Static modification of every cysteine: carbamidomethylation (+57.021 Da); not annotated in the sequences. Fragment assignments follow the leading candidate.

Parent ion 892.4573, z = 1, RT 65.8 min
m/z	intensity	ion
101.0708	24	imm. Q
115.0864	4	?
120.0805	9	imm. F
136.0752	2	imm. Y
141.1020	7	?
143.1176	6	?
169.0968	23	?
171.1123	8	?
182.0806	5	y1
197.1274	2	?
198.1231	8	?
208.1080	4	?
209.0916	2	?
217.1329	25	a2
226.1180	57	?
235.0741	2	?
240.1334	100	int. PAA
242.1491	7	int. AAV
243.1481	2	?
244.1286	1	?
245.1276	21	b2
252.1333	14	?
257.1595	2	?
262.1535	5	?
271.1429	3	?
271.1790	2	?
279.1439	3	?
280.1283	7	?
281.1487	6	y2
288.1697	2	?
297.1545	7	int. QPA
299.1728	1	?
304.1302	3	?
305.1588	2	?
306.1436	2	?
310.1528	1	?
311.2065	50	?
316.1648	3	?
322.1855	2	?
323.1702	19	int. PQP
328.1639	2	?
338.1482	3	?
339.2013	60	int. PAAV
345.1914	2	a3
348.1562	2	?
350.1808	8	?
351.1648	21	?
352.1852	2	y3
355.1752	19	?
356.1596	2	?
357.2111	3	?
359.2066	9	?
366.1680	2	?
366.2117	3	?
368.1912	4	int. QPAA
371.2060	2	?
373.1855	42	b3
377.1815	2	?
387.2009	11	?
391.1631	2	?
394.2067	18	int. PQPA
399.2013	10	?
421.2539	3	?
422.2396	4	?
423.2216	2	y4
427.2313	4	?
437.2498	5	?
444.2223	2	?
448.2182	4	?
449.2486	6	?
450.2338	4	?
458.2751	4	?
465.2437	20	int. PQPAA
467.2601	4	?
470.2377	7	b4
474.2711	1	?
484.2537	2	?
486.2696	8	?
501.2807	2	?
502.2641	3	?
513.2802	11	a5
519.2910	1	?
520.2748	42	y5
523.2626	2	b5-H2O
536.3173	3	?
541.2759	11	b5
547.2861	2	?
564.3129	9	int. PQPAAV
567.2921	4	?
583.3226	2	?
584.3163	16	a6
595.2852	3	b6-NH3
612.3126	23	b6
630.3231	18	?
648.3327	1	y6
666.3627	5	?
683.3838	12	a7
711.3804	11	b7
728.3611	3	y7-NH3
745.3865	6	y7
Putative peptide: FPQPAAVY
Estimated confidence: 99%
Alternative assignments: none in contention
Modified residues: none; Elemental formula: C44H61N9O11; Intensity explained: 56%; Bond coverage: 7 of 7; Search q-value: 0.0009; Observed mass: 891.450 Da

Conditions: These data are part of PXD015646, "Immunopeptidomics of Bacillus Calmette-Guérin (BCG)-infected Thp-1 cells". Sample conditions: organism: Homo sapiens infected with Mycobacterium bovis BCG; strain: THP-1; material: macrophage-like cells (PMA-differentiated); treatment: infection with BCG-GFP; extract: HLA class I-bound peptides (W6/32 immunoprecipitation); fraction: pooled odd HPLC fractions. The samples were not digested with a protease. Note that the instrument was Orbitrap Fusion Lumos.